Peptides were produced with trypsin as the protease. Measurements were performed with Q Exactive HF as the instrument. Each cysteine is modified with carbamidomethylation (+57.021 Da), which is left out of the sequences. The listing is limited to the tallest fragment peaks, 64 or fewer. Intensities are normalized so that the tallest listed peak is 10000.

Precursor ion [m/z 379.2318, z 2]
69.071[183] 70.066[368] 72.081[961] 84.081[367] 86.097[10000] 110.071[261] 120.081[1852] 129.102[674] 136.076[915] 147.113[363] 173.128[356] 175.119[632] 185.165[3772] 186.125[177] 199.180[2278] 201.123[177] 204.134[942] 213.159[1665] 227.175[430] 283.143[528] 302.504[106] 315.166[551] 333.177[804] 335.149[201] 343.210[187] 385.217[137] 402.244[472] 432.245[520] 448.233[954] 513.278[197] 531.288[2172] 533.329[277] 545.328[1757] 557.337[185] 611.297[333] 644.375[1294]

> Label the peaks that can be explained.
m/z 175.119: y1 +R
m/z 402.244: y4 +GAV
m/z 531.288: y5 +E
m/z 644.375: y6 +L
m/z 227.175: b2 +IL
m/z 385.217: y4-NH3
m/z 513.278: y5-H2O
m/z 199.180: a2
m/z 72.081: Imm-V
m/z 86.097: Imm-L/I

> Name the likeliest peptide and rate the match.
ILEGAVR - very likely

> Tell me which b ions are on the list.
b2.

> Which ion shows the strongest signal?
The peak at m/z 86.097 is Imm-L/I: the immonium ion of leucine or isoleucine.

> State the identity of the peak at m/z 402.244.
m/z 402.244 represents y4, namely the last 4 residues (GAVR), charge 1+.

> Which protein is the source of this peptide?
Activating molecule in BECN1-regulated autophagy protein 1 (A0A7M7HD74), residues 1164 to 1170; number of other genes with the same peptide: 4.